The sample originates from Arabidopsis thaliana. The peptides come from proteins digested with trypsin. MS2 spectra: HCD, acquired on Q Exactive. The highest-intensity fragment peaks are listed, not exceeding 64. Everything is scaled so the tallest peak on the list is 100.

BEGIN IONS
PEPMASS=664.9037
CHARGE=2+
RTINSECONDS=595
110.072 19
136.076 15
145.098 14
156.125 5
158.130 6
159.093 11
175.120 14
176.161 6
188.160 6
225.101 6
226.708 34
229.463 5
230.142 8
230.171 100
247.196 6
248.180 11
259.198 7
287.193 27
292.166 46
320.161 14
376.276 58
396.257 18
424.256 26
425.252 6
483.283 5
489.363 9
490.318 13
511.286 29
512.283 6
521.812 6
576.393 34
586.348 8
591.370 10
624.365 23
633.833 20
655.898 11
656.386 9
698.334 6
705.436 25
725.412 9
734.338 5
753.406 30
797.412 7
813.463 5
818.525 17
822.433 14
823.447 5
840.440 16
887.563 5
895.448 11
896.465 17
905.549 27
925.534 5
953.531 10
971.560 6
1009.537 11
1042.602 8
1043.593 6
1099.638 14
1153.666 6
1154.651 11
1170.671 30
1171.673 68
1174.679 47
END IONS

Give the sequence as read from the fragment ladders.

The precursor ion at m/z 664.9037 carries charge 2+, so its neutral mass is 1327.793 Da.

Start at 19.018 (water plus a proton) and follow the y series from the C-terminus:
y1 376.276: +357.258 = K(+229.16)
y2 489.363: +113.087 = L/I
y3 576.393: +87.030 = S
y4 705.436: +129.043 = E
y5 818.525: +113.089 = L/I
y6 905.549: +87.024 = S
y7 1042.602: +137.053 = H
Step from the final y ion to the whole peptide (MH+): 286.20 = G with the terminal +229.16

b fragments, read from the N-terminus, starting with one proton (1.007):
b1 287.193: +286.186 = G with the terminal +229.16
b2 424.256: +137.063 = H
b3 511.286: +87.030 = S
b4 624.365: +113.079 = L/I
b5 753.406: +129.041 = E
b6 840.440: +87.034 = S
b7 953.531: +113.091 = L/I
The last b ion falls 357.26 short of MH+ minus water, which corresponds to K(+229.16)

The peptide that matches is [+229.1629]-GHSLESIK[+229.1629], with a calculated mass of 1327.787 Da. The steps do not tell L from I, so the letters chosen there are not shown by the ladders.

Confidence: 0.99
Fragment annotation:
110.07 imm. H
225.10 internal-HS
230.17 whole tag
259.20 a1
287.19 b1
376.28 y1
396.26 a2
424.26 b2
425.25 b2 M+1
483.28 a3
489.36 y2
511.29 b3
512.28 b3 M+1
521.81 y7++
576.39 y3
624.37 b4
655.90 parent-H2O++
656.39 parent-NH3++
705.44 y4
725.41 a5
753.41 b5
818.53 y5
822.43 b6-H2O
823.45 b6-H2O M+1
840.44 b6
887.56 y6-H2O
905.55 y6
925.53 a7
953.53 b7
1042.60 y7
1043.59 y7 M+1